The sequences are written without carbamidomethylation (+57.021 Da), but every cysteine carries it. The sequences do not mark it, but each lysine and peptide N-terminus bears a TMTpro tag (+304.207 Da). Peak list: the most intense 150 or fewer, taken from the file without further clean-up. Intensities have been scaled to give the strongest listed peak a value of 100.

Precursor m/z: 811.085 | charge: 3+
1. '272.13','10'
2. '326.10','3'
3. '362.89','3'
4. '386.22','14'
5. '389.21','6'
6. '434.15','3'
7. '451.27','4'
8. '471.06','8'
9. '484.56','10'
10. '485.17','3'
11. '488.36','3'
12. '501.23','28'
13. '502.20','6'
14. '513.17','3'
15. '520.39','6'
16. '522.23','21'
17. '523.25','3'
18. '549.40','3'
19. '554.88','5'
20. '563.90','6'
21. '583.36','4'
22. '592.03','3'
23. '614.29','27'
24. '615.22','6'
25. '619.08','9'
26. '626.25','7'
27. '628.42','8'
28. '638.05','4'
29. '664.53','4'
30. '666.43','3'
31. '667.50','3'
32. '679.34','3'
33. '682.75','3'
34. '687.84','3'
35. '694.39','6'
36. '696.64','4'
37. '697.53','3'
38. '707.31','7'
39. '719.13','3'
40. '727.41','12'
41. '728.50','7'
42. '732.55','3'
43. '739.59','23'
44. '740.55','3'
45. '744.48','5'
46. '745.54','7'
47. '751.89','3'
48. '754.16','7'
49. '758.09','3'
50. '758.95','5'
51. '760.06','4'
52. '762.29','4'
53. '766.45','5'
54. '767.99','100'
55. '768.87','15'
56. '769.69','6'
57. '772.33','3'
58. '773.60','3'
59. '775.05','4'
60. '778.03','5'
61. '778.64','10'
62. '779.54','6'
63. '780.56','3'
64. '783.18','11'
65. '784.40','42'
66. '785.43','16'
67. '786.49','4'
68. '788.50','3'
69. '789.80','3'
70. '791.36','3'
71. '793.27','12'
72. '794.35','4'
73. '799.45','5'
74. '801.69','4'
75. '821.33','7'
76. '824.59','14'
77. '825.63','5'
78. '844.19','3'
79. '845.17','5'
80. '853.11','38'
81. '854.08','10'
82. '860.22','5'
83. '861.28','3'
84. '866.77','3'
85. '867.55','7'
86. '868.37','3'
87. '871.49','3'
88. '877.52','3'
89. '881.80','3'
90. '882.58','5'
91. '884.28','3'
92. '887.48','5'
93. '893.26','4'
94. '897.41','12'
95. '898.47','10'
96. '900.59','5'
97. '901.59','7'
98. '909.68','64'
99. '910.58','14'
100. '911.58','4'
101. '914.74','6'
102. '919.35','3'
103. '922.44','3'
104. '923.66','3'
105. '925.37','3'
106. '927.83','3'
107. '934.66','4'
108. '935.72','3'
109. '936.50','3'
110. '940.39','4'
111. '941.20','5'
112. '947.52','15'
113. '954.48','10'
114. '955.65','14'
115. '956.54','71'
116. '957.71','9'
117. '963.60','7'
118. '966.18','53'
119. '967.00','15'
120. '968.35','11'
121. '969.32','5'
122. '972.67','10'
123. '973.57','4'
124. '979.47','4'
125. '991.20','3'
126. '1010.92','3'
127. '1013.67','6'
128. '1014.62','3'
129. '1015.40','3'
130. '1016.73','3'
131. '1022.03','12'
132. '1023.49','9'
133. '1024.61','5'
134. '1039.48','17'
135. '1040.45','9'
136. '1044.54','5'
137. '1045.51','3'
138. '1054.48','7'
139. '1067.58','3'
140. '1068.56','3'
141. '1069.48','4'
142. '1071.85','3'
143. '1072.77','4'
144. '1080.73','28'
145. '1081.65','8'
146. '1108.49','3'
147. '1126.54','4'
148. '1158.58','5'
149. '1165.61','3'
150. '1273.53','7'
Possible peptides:
- ECINFASFNFLGLLDNPR (prob. 99%)
PTMs: only the fixed ones
Formula: C104[13C]7H168N26[15N]2O31S
Share of listed intensity explained: 45%
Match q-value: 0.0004
Protein: Serine palmitoyltransferase 1 (SPTLC1, O15269)
Residues: 99-116
Measured neutral mass: 2430.233 Da
Residues whose order the peaks leave open: C2-I3, P17-R18
Fragment matches: 767.99 -> b10(2+) | 909.68 -> b13(2+) | 966.18 -> b14(2+) | 784.40 -> y7 | 853.11 -> b12(2+) | 501.23 -> y4 | 1080.73 -> b16(2+) | 614.29 -> y5 | 1039.48 -> b6 | 785.43 -> y7 M+1 | 386.22 -> y3 | 824.59 -> b11(2+) | 897.41 -> y8 | 727.41 -> y6 | 968.35 -> b5 | 272.13 -> y2 | 1023.49 -> b15(2+) | 1040.45 -> b6 M+1 | 1273.53 -> b8 | 728.50 -> y6 M+1 | 821.33 -> b4 | 707.31 -> b3 | 502.20 -> y4 M+1 | 615.22 -> y5 M+1 | 1158.58 -> y10 | 1044.54 -> y9 | 969.32 -> b5 M+1 | 1126.54 -> b7 | 1045.51 -> y9 M+1 | 679.34 -> a3 | 434.15 -> b1

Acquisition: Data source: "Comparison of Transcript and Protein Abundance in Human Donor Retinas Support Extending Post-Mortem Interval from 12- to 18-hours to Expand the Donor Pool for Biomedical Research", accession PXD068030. Sample origin: Homo sapiens. The sample: material: retina (macular punch inferior to fovea); mixed in multiplex: post-mortem interval 12 h and 18 h, 7 donors; fraction: high pH fraction 34% acetonitrile. Protein digestion was performed with trypsin. Acquired on Orbitrap Eclipse with CID. MS2 resolution: low (0.5 m/z tolerance).